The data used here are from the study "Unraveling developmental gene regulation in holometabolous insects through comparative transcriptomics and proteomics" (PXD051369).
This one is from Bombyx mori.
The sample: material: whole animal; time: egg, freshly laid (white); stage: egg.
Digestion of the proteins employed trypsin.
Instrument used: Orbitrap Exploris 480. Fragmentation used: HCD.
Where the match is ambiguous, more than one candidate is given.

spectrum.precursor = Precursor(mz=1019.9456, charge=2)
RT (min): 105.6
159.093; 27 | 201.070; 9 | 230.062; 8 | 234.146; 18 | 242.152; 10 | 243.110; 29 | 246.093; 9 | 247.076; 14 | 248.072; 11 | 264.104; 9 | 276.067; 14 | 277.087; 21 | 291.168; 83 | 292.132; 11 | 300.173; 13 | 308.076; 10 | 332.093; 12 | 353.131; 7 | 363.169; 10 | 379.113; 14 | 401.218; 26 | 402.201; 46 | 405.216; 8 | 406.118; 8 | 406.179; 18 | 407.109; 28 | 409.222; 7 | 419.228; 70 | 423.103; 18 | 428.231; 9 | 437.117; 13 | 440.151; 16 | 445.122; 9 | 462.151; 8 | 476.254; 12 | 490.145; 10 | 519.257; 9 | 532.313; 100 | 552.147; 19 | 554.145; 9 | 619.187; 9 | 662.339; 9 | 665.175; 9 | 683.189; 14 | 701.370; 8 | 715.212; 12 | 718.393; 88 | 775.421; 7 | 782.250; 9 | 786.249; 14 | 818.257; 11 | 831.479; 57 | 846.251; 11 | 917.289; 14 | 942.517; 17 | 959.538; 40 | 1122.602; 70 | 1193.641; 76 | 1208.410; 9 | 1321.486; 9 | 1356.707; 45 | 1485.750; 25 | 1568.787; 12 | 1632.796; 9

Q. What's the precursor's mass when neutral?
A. In daltons, 2037.877, from (m/z − 1.00728) × 2.

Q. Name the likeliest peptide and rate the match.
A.
* MN[+0.9840]C[+57.0215]M[+15.9949]EYAYQLWLQGSK	0.95

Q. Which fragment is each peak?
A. y(5) (532.313) | y(6) (718.393) | y(3) (291.168) | y(10) (1193.641) | y(4) (419.228) | y(9) (1122.602) | y(7) (831.479) | y(4)-NH3 (402.201) | y(11) (1356.707) | y(8) (959.538) | b(3) (407.109) | imm. W (159.093) | y(4)-H2O (401.218) | y(12) (1485.750) | int. M[+15.9949]E (277.087) | int. N[+0.9840]C[+57.0215]M[+15.9949]E (552.147) | y(2) (234.146) | int. N[+0.9840]C[+57.0215]M[+15.9949] (423.103) | y(8)-NH3 (942.517) | int. M[+15.9949]EY (440.151) | b(7) (917.289) | b(5) (683.189) | b(2) (247.076) | a(3) (379.113) | int. N[+0.9840]C[+57.0215] (276.067) | int. LW (300.173) | int. C[+57.0215]M[+15.9949]E (437.117) | y(13)-CH4SO (1568.787) | int. AYQL (476.254) | int. YQ (292.132) | int. N[+0.9840]C[+57.0215]-CO (248.072) | a(6) (818.257) | b(6) (846.251) | int. C[+57.0215]M[+15.9949] (308.076) | int. AYQ (363.169) | int. QL (242.152) | b(4)-CH4SO (490.145) | b(9) (1208.410) | y(13) (1632.796) | b(5)-H2O (665.175) | int. QLW (428.231) | b(5)-CH4SO (619.187) | b(4) (554.145) | b(6)-CH4SO (782.250) | int. YQL (405.216) | y(6)-NH3 (701.370)

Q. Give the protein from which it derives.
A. Low molecular mass lipoprotein 3 (LP3, Q00802), residues 72 to 87; the same sequence is also encoded elsewhere (other genes: 8).

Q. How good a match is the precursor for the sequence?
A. Theoretical m/z = 1019.9390, thus error = +6.5 ppm.